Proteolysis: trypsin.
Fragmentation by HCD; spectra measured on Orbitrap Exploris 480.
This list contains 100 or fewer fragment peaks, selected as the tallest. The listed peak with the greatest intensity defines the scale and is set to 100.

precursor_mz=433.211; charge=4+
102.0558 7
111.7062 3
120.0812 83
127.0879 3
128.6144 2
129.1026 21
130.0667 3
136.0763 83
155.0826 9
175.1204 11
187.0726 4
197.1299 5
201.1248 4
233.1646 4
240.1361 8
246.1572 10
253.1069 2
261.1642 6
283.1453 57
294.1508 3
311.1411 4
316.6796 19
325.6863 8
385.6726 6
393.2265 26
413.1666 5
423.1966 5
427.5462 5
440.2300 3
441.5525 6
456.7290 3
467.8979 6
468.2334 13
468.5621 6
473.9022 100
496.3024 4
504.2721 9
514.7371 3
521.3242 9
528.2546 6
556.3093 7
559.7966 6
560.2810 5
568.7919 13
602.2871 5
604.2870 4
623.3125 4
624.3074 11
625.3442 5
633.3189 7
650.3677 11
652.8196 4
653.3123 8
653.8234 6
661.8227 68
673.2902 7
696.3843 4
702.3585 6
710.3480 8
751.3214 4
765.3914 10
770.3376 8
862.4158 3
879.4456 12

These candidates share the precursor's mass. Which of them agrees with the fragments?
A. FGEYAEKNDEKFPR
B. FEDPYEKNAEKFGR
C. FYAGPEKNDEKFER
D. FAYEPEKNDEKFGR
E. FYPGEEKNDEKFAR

E fits best. Per candidate, the matched b and y ions number 2 for A, 2 for B, 5 for C, 2 for D and 18 for E.

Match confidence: 0.99
Annotation:
y1: 175.1204
y2: 246.1572
y3: 393.2265
y4: 521.3242
y4^2: 261.1642
y5: 650.3677
y5^2: 325.6863
y6: 765.3914
y7: 879.4456
y7^2: 440.2300
y8^2: 504.2721
y9^2: 568.7919
y10^2: 633.3189
y11^2: 661.8227
y11^3: 441.5525
y12^2: 710.3480
y12^3: 473.9022
y13^3: 528.2546
b2: 311.1411
y5-H2O^2: 316.6796
y7-NH3: 862.4158
y9-NH3^2: 560.2810
y10-H2O^2: 624.3074
y11-H2O^2: 652.8196
y11-NH3^2: 653.3123
a2: 283.1453
int(PG-CO): 127.0879
int(PG): 155.0826
int(GE): 187.0726
int(PGEE): 413.1666
Imm-E: 102.0558
Imm-F: 120.0812
Imm-Y: 136.0763